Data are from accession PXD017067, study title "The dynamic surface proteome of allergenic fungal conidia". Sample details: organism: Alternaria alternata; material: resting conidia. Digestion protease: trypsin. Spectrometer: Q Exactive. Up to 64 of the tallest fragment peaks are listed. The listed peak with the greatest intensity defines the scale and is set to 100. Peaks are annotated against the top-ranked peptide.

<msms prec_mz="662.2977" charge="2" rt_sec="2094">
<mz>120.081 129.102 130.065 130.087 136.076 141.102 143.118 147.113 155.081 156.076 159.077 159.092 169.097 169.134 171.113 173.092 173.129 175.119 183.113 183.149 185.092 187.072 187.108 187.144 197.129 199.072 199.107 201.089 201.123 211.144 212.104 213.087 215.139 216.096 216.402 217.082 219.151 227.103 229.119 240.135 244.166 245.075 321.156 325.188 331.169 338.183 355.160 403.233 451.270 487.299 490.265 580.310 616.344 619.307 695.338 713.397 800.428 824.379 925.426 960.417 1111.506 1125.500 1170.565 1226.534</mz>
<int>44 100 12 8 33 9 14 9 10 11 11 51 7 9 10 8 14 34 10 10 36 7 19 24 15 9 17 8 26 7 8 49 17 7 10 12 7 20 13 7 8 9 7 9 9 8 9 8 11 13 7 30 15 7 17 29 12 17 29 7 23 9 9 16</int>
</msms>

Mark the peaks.
175.119	y1 +R
338.183	y2 +Y
451.270	y3 +L
580.310	y4 +E
695.338	y5 +D
824.379	y6 +E
925.426	y7 +T
1111.506	y8 +W
1226.534	y9 +D
213.087	b2 +PD
321.156	y2-NH3
185.092	a2
136.076	Imm-Y
159.092	Imm-W

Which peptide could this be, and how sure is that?
PDWTEDELYR, 99%

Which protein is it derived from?
Glucose-6-phosphate 1-dehydrogenase (AA0117_g3988, A0A4Q4NLE2, Alternaria alternata), residues 183 to 192 (other genes whose proteins hold it: 1).

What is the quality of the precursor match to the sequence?
Calculated m/z: 662.2962; error: +2.2 ppm.

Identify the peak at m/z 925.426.
m/z 925.426 = y7; the last 7 residues (TEDELYR), charge 1+.

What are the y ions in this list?
y1, y2, y3, y4, y5, y6, y7, y8 and y9.